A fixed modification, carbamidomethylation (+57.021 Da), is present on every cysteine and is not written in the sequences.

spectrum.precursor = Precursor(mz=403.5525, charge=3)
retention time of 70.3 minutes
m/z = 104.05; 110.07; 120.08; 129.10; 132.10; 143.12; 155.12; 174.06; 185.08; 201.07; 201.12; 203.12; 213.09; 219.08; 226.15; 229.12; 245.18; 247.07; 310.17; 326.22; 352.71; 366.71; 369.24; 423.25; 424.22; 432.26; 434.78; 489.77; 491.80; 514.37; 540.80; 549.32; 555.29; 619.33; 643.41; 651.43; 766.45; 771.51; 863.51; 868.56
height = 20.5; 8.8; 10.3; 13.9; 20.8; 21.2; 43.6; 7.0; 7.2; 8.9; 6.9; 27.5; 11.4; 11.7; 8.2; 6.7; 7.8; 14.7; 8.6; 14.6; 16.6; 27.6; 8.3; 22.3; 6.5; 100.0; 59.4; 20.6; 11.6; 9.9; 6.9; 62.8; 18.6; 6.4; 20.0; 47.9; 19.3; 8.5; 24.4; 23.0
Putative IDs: {"VMDPDHRLLL": "near certain, 99%"}
Chemical formula: C53H89N15O15S | Precursor mass error: -2.2 ppm | Share of listed intensity explained: 51% | Bond coverage: 8 of 9 | Organism: Homo sapiens
Fragment ions: y1 (132.10) | y2 (245.18) | y4 (514.37) | y5 (651.43) | y5^2 (326.22) | y6 (766.45) | y7 (863.51) | y7^2 (432.26) | y8^2 (489.77) | y9^2 (555.29) | y7-H2O^2 (423.25) | a2 (203.12) | int DP (213.09) | int MD-CO (219.08) | int MD (247.07) | int PDHRL (619.33) | imm(M) (104.05) | imm(H) (110.07)

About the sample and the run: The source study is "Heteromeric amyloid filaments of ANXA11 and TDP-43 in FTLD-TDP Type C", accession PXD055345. Sampled organism(s): Homo sapiens. Conditions of this sample: material: prefrontal cortex, sarkosyl-insoluble filament extract; clinical group: FTLD-TDP type C; extract: sarkosyl-insoluble, chymotrypsin digest; fraction: 4. Cleaved with chymotrypsin. Acquisition details: instrument Q Exactive Plus, fragmentation HCD.